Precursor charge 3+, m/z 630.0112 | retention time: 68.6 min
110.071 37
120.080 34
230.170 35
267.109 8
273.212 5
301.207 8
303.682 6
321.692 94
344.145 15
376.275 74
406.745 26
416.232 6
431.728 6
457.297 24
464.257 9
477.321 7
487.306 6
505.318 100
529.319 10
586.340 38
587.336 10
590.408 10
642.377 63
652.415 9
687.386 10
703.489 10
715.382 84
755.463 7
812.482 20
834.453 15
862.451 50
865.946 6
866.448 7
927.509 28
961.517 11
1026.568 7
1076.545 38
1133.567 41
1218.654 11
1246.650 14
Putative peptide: [TMT6plex]-AGVEEFVDGLHEK[TMT6plex] - almost certain
PTMs: a TMT 6/10/11-plex tag on the N-terminus and a TMT 6/10/11-plex tag on K13; Precursor error: -1.4 ppm; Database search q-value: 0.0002; From protein: Protein TASOR (Tasor, Q69ZR9); Position in protein: 1027-1039; Protein's organism: Mus musculus; Measured neutral mass: 1887.012 Da; Order not fixed by the main ion series: G2-V3
Assigned peaks: {"376.28": "y1", "505.32": "y2", "642.38": "y3", "321.69": "y3++", "755.46": "y4", "812.48": "y5", "406.75": "y5++", "927.51": "y6", "464.26": "y6++", "1026.57": "y7", "301.21": "b1", "457.30": "b3", "586.34": "b4", "715.38": "b5", "862.45": "b6", "961.52": "b7", "1076.55": "b8", "1133.57": "b9", "1246.65": "b10", "487.31": "y2-H2O", "273.21": "a1", "687.39": "a5", "834.45": "a6", "1218.65": "a10", "267.11": "internal-HE", "110.07": "immonium H", "120.08": "immonium F", "230.17": "intact tag"}

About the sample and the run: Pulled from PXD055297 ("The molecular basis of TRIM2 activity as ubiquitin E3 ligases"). The study's record names Homo sapiens and Mus musculus. The sample: method: TMT isobaric labelling, high pH reversed-phase fractionation, nanoLC-MS/MS DDA; fraction: fraction 10. Enzyme: trypsin. The peptide ions were fragmented by HCD.